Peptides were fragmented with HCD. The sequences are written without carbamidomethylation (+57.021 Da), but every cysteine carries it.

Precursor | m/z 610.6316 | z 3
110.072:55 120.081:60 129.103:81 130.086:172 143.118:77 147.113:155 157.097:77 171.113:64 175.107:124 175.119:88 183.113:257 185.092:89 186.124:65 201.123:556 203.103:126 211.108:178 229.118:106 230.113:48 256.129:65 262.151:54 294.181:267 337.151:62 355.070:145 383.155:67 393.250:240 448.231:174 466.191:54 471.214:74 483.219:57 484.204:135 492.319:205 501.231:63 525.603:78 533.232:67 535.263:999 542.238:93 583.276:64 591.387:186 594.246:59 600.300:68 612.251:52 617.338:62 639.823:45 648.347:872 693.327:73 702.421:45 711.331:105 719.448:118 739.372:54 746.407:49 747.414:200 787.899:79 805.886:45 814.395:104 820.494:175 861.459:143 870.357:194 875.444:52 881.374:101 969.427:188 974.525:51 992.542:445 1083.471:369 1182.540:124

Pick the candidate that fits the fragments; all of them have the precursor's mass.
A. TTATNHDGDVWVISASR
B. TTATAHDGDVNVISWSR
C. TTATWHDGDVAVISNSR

B, peptide TTATAHDGDVNVISWSR.

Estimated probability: 99%
Annotation:
m/z 110.072: imm(H)
m/z 175.107: a2
m/z 175.119: y1
m/z 183.113: int IS-H2O
m/z 185.092: b2-H2O
m/z 201.123: int IS
m/z 203.103: b2
m/z 256.129: b3-H2O
m/z 262.151: y2
m/z 448.231: y3
m/z 533.232: b11-H2O^2+
m/z 535.263: y4
m/z 542.238: b11^2+
m/z 648.347: y5
m/z 747.414: y6
m/z 805.886: y15-NH3^2+
m/z 814.395: y15^2+
m/z 861.459: y7
m/z 870.357: b9
m/z 969.427: b10
m/z 1083.471: b11
m/z 1182.540: b12
Probably co-isolated: EVGDTQVVVFK/2 at m/z 610.83, with y1 147.113, b2 229.118, y2 294.181, y3 393.250, y4 492.319, y5 591.387, y6 719.448, y7 820.494, y9 992.542